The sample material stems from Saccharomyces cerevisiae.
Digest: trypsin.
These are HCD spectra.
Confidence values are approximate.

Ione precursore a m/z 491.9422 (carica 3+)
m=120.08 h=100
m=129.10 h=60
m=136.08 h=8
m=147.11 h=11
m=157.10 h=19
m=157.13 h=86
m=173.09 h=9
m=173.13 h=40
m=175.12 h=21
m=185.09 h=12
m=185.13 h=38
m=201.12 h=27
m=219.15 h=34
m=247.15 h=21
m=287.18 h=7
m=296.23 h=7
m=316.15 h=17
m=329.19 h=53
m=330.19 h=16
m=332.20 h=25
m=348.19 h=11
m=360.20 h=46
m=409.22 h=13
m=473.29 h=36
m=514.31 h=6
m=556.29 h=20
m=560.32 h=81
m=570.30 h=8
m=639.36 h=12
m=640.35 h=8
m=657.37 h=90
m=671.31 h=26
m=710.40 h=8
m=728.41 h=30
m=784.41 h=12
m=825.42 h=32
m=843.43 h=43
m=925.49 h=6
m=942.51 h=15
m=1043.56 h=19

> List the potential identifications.
ALFVTVDAPSLGQR
Match confidence: 99%

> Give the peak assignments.
Imm-F	120.08
int. PS-CO	157.10
a2	157.13
int. VT-CO	173.13
y1	175.12
int. PS	185.09
b2	185.13
int. VT	201.12
int. FV-CO	219.15
int. FV	247.15
int. TVD	316.15
y6²⁺	329.19
int. FVT-H2O	330.19
b3	332.20
int. FVT	348.19
y3	360.20
y4	473.29
b5-H2O	514.31
y5	560.32
y6-H2O	639.36
y6	657.37
y7-H2O	710.40
y7	728.41
y8-H2O	825.42
y8	843.43
y9	942.51
y10	1043.56

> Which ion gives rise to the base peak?
m/z 120.08 represents Imm-F, namely the immonium ion of phenylalanine.

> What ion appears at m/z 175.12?
The identity of the m/z 175.12 peak is y1: the last residue (R), charge 1+.

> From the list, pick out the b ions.
b2 and b3.

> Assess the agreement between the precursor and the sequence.
The error is +4.1 ppm relative to the theoretical m/z of 491.9402.